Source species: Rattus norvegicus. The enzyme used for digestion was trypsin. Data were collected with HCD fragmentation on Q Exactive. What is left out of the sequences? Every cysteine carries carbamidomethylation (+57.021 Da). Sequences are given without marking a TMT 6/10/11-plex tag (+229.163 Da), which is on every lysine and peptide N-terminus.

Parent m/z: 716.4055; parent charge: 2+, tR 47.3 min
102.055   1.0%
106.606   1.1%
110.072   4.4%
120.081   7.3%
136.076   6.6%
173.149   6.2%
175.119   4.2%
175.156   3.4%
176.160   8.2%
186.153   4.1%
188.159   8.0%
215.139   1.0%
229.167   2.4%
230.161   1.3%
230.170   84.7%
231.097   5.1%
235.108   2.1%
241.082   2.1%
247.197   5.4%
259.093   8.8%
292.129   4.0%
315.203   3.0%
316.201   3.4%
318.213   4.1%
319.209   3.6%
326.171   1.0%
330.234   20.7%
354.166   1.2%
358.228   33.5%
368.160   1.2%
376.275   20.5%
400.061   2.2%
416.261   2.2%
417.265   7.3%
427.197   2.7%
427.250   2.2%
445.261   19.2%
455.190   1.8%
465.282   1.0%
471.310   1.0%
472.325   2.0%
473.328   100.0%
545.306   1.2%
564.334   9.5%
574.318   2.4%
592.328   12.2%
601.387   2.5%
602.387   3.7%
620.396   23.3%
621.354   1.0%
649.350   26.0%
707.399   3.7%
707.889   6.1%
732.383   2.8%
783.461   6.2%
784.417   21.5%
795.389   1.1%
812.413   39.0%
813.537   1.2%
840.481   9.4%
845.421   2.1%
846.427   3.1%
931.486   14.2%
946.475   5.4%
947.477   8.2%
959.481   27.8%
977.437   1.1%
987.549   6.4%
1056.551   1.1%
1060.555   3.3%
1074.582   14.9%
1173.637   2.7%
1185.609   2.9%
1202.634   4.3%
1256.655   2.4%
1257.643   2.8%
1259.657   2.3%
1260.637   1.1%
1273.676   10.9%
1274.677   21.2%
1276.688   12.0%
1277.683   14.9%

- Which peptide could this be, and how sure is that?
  {"QSFGYFPK": "99%"}

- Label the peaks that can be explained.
  m/z 120.081: F immonium
m/z 136.076: Y immonium
m/z 230.170: whole tag
m/z 235.108: internal SF
m/z 292.129: internal SFG
m/z 330.234: a1
m/z 358.228: b1
m/z 368.160: internal FGY
m/z 376.275: y1
m/z 417.265: a2
m/z 427.250: b2-H2O
m/z 445.261: b2
m/z 455.190: internal SFGY
m/z 473.328: y2
m/z 564.334: a3
m/z 574.318: b3-H2O
m/z 592.328: b3
m/z 602.387: y3-H2O
m/z 620.396: y3
m/z 621.354: a4
m/z 649.350: b4
m/z 707.399: prec-H2O^2+
m/z 707.889: prec-NH3^2+
m/z 783.461: y4
m/z 784.417: a5
m/z 795.389: b5-NH3
m/z 812.413: b5
m/z 840.481: y5
m/z 931.486: a6
m/z 959.481: b6
m/z 987.549: y6
m/z 1074.582: y7

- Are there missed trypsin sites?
  No missed cleavages.

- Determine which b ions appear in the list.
  b1, b2, b3, b4, b5 and b6.